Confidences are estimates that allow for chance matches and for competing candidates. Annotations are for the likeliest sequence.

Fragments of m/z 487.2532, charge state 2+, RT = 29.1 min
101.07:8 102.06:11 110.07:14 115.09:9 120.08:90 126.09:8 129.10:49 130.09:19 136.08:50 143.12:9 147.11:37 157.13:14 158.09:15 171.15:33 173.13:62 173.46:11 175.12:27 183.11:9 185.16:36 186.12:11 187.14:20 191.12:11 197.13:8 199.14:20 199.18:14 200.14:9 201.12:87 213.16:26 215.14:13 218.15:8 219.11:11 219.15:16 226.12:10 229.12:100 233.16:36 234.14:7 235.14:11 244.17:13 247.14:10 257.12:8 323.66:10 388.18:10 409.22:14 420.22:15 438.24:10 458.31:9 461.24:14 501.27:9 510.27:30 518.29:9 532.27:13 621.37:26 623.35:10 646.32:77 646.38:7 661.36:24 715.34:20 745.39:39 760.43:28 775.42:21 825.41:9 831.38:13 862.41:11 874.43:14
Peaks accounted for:
ion	m/z
y1	147.11
y3	420.22
y5	646.32
y5++	323.66
y6	745.39
y7	874.43
b2	229.12
y1-H2O	129.10
y1-NH3	130.09
a2	201.12
immonium E	102.06
Match: VEVPESWK
ID confidence: confident
Other contenders: n/a
Modified residues: none; Chemical formula: C45H68N10O14; Precursor mass error: +0.2 ppm; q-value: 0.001; Residues the ladder does not order: P4-E5, S6-W7

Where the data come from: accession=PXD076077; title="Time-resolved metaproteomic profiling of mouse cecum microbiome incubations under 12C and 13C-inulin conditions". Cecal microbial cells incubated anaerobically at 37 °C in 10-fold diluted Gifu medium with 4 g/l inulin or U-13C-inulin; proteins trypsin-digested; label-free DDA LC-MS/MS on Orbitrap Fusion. The digest was prepared with trypsin. The fragmentation method was HCD, and the measurements were made on Orbitrap Fusion.